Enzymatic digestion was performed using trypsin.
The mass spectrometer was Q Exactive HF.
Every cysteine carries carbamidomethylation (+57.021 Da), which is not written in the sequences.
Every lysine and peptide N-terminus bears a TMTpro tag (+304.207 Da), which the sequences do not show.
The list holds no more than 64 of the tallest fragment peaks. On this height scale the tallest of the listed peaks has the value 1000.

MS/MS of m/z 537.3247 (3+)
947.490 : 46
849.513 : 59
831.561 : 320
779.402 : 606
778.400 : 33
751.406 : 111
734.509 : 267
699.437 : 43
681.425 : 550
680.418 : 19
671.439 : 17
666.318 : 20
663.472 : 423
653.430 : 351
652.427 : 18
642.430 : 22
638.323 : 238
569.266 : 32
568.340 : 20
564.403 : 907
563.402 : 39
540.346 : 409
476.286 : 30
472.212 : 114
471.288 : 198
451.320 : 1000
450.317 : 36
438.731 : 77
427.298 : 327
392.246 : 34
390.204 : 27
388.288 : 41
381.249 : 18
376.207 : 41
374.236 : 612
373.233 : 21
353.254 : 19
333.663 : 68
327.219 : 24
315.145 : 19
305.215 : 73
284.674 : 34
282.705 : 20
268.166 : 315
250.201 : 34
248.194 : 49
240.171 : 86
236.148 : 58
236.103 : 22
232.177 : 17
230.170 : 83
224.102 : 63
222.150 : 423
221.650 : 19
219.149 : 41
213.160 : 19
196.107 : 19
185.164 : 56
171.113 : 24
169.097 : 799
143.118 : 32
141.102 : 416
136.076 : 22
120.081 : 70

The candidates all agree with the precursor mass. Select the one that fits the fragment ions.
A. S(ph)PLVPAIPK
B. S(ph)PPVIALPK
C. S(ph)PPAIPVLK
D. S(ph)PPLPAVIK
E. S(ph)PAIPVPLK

Candidate D: S(ph)PPLPAVIK.

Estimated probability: 0.99
Matched peaks: y1 451.320, y2 564.403, int(PA) 169.097, b4 779.402, b4-H3PO4 681.425, y3 663.472, int(PA-CO) 141.102, y5 831.561, int(PAV) 268.166, y4 734.509, a3 638.323, b2-H3PO4 471.288, b1 472.212, a4 751.406, whole tag 305.215, b6-H3PO4 849.513, int(VI-CO) 185.164, b6 947.490, int(AV-CO) 143.118, b2 569.266, int(PPLPA) 476.286, int(AV) 171.113, b3-H3PO4 568.340, b3 666.318, y2(2+) 282.705, int(VI) 213.160, int(LPAV) 381.249